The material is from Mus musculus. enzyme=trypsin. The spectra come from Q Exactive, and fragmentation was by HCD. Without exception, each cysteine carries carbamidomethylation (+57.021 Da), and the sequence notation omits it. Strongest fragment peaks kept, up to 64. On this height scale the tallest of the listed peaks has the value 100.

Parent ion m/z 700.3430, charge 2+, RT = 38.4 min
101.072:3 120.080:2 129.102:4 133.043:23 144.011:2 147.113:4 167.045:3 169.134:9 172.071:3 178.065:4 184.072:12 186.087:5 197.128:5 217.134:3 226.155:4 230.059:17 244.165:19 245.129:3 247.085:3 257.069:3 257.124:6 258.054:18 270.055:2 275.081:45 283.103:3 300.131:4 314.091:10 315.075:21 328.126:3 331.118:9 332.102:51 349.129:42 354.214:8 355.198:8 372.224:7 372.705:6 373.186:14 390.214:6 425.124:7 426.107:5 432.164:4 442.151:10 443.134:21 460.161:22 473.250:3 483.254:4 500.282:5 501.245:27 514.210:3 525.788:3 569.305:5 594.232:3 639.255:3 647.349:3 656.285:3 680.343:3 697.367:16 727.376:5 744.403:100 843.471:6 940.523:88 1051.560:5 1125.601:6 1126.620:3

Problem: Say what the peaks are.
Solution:
744.40,y6
940.52,y8
332.10,b3
275.08,b2
501.25,internal-PFQQ
133.04,a1
460.16,b4
443.13,b4-NH3
315.08,b3-NH3
244.17,y2
258.05,b2-NH3
697.37,internal-PVPFQQ
373.19,internal-PFQ
442.15,b4-H2O
314.09,b3-H2O
169.13,internal-PV-CO
355.20,y3-NH3
354.21,y3-H2O
372.22,y3
1125.60,y10
372.71,y6²⁺
843.47,y7
257.12,internal-QQ
500.28,y4
727.38,y6-NH3
186.09,internal-GQ
197.13,internal-PV
1051.56,y9-NH3
569.31,internal-PVPFQ
147.11,y1
129.10,y1-H2O
483.25,y4-NH3
300.13,internal-NGQ
226.16,y2-H2O
432.16,a4
245.13,internal-PF
656.29,b6
639.26,b6-NH3
217.13,internal-PF-CO
101.07,immonium Q
647.35,y5
172.07,internal-NG
257.07,b2-H2O
247.09,a2
120.08,immonium F

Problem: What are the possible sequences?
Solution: CNGQPVPFQQPK - almost certain, 99%

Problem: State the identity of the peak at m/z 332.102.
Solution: The peak at m/z 332.102 is assigned to b3, which represents the first 3 residues (CNG), charge 1+.

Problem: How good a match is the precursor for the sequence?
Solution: The calculated value is m/z 700.3430, and the resulting error is 0.0 ppm.

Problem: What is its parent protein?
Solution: Lymphocyte-specific helicase (Hells, Q60848), residues 188 to 199.

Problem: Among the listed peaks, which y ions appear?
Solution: y1, y2, y3, y4, y5, y6, y7, y8 and y10.